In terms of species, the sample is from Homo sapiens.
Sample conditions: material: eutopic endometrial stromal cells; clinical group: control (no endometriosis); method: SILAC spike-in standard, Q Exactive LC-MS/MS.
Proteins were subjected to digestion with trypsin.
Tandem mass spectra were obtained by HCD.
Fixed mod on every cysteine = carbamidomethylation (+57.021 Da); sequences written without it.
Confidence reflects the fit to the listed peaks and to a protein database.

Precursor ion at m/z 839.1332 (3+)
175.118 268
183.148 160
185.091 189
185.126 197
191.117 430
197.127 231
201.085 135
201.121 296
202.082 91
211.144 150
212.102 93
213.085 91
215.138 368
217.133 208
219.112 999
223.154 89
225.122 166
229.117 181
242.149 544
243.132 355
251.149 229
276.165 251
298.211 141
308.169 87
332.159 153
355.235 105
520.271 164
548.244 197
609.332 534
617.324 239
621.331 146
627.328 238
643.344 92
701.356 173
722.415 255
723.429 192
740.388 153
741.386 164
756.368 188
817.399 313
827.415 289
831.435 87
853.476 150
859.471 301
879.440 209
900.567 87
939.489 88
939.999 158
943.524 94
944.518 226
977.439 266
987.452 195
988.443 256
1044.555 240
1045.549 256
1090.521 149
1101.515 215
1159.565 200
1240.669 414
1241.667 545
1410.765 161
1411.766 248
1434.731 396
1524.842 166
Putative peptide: FALPSPQHILGLPVGQ(deam)HIYLSAR
Certainty: good
Modifications: deamidation on Q16
Elemental formula: C118H183N31O30
Error: +1.2 ppm
Intensity explained: 30%
Backbone bonds with an ion: 10 of 22
Protein: NADH-cytochrome b5 reductase 3 (CYB5R3, P00387)
Residues whose order the peaks leave open: F1-A2, L3-Q7, H8-I9, G11-L12, P13-V14, G15-Q16, Y19-A22
Matched peaks:
mz,ion
175.118,y1
191.117,a2
219.112,b2
609.332,y5
621.331,y11++
722.415,y6
741.386,b7
859.471,y7
943.524,y17-NH3++
1045.549,y9
1241.667,y11
1411.766,y13
1524.842,y14